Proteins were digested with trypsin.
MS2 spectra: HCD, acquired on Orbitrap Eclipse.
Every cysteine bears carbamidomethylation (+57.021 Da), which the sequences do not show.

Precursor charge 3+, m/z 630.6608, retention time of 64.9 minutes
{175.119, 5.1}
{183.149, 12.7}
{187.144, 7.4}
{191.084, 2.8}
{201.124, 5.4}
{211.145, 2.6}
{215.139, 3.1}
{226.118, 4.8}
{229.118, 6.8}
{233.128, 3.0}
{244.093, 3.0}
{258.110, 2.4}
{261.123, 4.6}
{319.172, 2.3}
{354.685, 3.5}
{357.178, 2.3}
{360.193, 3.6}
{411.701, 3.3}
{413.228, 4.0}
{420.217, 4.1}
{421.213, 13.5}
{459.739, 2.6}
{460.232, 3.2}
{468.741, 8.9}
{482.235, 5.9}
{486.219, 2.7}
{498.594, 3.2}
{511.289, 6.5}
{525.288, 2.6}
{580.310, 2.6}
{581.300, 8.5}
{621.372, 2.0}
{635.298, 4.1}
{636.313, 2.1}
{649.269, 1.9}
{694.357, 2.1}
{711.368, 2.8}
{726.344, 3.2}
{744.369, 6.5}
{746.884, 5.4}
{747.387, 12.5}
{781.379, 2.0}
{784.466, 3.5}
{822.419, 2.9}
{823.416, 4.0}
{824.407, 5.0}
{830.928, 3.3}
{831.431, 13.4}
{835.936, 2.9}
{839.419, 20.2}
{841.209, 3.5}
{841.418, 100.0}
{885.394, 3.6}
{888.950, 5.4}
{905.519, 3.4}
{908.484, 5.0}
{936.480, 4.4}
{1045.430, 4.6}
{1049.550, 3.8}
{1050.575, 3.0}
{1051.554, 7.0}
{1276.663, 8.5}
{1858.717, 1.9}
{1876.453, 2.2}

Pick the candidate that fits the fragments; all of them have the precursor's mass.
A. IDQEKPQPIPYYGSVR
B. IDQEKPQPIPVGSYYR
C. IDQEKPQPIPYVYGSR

C. For the b and y ions, the match counts are 19 for A, 18 for B and 21 for C.

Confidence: 99%
Peak annotations:
  175.119 y1+
  319.172 y3+
  482.235 y4+
  581.300 y5+
  744.369 y6+
  841.418 y7+
  421.213 y7++
  1051.554 y9+
  1276.663 y11+
  831.431 y14++
  888.950 y15++
  229.118 b2+
  357.178 b3+
  486.219 b4+
  711.368 b6+
  839.419 b7+
  420.217 b7++
  936.480 b8+
  468.741 b8++
  1049.550 b9+
  525.288 b9++
  726.344 y6-H2O+
  823.416 y7-H2O+
  822.419 y14-H2O++
  411.701 b7-NH3++
  459.739 b8-H2O++
  460.232 b8-NH3++
  201.124 a2+
  908.484 a8+
  183.149 internal PI-CO
  211.145 internal PI
  226.118 internal PQ
  233.128 internal PY-CO
  244.093 internal DQ
  258.110 internal QE
  261.123 internal PY
  360.193 internal PYV